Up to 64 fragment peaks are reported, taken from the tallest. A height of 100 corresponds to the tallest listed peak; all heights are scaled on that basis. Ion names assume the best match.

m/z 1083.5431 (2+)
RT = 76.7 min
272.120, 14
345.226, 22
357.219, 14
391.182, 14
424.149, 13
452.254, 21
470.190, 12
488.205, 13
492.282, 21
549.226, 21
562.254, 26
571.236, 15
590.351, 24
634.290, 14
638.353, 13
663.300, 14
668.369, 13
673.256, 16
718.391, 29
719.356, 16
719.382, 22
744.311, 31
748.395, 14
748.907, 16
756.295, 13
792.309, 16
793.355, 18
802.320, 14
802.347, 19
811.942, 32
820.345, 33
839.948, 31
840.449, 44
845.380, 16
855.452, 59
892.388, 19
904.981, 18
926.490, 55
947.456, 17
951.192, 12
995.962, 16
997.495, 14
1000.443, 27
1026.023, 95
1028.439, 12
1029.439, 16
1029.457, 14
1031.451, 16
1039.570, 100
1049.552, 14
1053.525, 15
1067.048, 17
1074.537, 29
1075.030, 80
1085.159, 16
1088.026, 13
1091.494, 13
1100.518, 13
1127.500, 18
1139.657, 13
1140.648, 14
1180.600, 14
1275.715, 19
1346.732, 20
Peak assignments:
272.120 b3
345.226 y3
470.190 b5-18
488.205 b5
638.353 y11^2
718.391 y6
802.347 b8-18
820.345 b8
839.948 y15^2
840.449 y15^2 M+1
855.452 y7
926.490 y8
1000.443 a10
1026.023 y19^2
1028.439 b10
1039.570 y9
1074.537 precursor-18^2
1075.030 precursor-17^2
1127.500 b11
1275.715 y11
1346.732 y12
Call: DGVSEGQFAHVLAHELMAVR
Match probability: 99%
Mods: none
Precursor mass error: +1.3 ppm
Explained intensity: 51%
Neutral mass: 2165.072 Da

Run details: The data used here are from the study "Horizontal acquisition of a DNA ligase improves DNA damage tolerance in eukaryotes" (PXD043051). Biological source: Adineta vaga. Sample conditions: material: whole animal soluble protein extract. enzyme=trypsin. Acquisition was done on timsTOF Pro.